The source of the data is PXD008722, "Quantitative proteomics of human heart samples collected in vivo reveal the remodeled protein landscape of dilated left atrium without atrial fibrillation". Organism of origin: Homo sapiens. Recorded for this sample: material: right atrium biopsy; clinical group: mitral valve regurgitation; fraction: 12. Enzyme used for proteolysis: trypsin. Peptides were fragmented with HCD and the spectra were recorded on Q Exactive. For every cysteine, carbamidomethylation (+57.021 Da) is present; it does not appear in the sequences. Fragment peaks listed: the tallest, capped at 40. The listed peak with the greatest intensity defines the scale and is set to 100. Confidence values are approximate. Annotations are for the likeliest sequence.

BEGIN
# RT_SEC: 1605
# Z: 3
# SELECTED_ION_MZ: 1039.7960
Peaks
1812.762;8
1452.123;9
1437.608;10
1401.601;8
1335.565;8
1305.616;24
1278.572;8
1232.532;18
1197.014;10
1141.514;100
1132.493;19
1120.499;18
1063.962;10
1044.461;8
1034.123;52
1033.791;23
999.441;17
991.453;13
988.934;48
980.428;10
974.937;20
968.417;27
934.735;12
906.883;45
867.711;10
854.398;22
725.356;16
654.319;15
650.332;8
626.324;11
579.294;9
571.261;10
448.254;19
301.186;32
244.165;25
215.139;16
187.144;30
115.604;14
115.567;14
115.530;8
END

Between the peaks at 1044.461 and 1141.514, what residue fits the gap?
Gap of 97.053 observed, consistent with residue mass 97.053 for proline (P).

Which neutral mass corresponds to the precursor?
3116.366 Da, where the mass equals 3 times (m/z − 1.00728).

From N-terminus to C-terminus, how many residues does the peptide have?
A total of 28 residues.

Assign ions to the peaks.
187.144 (a2), 215.139 (b2), 244.165 (y2), 301.186 (y3), 448.254 (y4), 571.261 (y10 2+), 579.294 (y5), 626.324 (a7), 650.332 (y6), 654.319 (b7), 725.356 (b8), 854.398 (b9), 906.883 (y15 2+), 934.735 (y25 3+), 968.417 (y26 3+), 980.428 (b18-NH3 2+), 988.934 (b18 2+), 991.453 (b10), 999.441 (y17 2+), 1033.791 (precursor-H2O 3+), 1034.123 (precursor-NH3 3+), 1044.461 (y9), 1063.962 (y18 2+), 1120.499 (b11), 1132.493 (y19 2+), 1141.514 (y10), 1197.014 (y20 2+), 1232.532 (y21 2+), 1278.572 (y11), 1305.616 (b13), 1335.565 (b24 2+), 1401.601 (y25 2+), 1437.608 (b26 2+), 1452.123 (y26 2+), 1812.762 (y15)

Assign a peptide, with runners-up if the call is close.
TLTSGGHAEHEGKPYCNHPCYAAMFGPK (99%)